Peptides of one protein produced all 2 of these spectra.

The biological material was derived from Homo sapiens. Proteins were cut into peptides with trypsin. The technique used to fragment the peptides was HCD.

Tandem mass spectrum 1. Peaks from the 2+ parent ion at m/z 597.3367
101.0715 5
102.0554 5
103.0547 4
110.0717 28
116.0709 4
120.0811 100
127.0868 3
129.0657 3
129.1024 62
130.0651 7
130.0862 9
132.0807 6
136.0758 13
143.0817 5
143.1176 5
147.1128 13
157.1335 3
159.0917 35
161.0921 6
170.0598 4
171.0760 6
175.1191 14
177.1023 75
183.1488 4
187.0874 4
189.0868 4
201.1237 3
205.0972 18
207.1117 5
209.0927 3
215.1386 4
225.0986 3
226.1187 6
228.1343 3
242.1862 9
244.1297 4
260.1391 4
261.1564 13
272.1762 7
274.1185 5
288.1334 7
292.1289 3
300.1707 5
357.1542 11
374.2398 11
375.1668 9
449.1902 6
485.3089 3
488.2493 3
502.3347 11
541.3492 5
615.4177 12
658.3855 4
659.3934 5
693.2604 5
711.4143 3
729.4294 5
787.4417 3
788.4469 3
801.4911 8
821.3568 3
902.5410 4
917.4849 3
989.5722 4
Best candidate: GFSTWLKLNK
Match probability: 99%
Not ruled out: none
Peak identities: F immonium at 120.0811 | a2 at 177.1023 | y1-H2O at 129.1024 | W immonium at 159.0917 | b2 at 205.0972 | y1 at 147.1128 | y2 at 261.1564 | y5 at 615.4177 | y3 at 374.2398 | y4 at 502.3347 | b4-H2O at 375.1668 | y1-NH3 at 130.0862 | internal LK at 242.1862 | y6 at 801.4911 | internal TW at 288.1334 | internal WL-CO at 272.1762 | internal ST-CO at 161.0921 | internal ST-H2O at 171.0760 | internal WLKL at 541.3492 | internal WL at 300.1707 | b3-H2O at 274.1185 | y8 at 989.5722 | y7 at 902.5410 | y2-NH3 at 244.1297 | internal TW-CO at 260.1391 | b2-H2O at 187.0874 | internal ST at 189.0868 | internal LN at 228.1343 | b3 at 292.1289 | y4-NH3 at 485.3089 | internal STWL at 488.2493

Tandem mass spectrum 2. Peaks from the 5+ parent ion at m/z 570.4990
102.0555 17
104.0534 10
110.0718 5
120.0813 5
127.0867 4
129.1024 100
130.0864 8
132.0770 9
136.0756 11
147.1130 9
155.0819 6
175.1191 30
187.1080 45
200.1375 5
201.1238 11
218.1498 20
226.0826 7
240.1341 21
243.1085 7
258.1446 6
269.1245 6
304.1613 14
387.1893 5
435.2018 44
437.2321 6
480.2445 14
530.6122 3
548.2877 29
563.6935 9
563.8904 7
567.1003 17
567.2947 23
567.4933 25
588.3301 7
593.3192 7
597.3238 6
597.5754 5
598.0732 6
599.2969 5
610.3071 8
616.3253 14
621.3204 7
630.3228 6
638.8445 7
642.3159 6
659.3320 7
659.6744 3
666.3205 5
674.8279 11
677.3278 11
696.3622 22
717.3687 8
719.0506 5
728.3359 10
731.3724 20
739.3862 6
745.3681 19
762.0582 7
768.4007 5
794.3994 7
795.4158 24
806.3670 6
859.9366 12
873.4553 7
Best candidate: KREMAEKEKEKIEREKEELMER
Match probability: 99%
Not ruled out: none
Peak identities: y3 at 435.2018 | y1 at 175.1191 | y4 at 548.2877 | y12++ at 795.4158 | y11++ at 731.3724 | b6 at 745.3681 | parent-NH3^5 at 567.1003 | E immonium at 102.0555 | b5 at 616.3253 | y2 at 304.1613 | y13++ at 859.9366 | y5 at 677.3278 | y10++ at 674.8279 | b6-NH3 at 728.3359 | M immonium at 104.0534 | y9++ at 610.3071 | a6 at 717.3687 | y15+++ at 659.3320 | b7 at 873.4553 | a5 at 588.3301 | b10-H2O++ at 621.3204 | b7++ at 437.2321 | b10++ at 630.3228 | y6 at 806.3670 | internal EKE at 387.1893 | b5-NH3 at 599.2969 | y10-NH3++ at 666.3205 | y12+++ at 530.6122

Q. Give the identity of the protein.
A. Moesin (MSN, P26038).

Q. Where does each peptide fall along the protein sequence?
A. GFSTWLKLNK (54-63), KREMAEKEKEKIEREKEELMER (329-350).

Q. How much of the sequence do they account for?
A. They cover 6% of the protein, 32 of its 577 residues.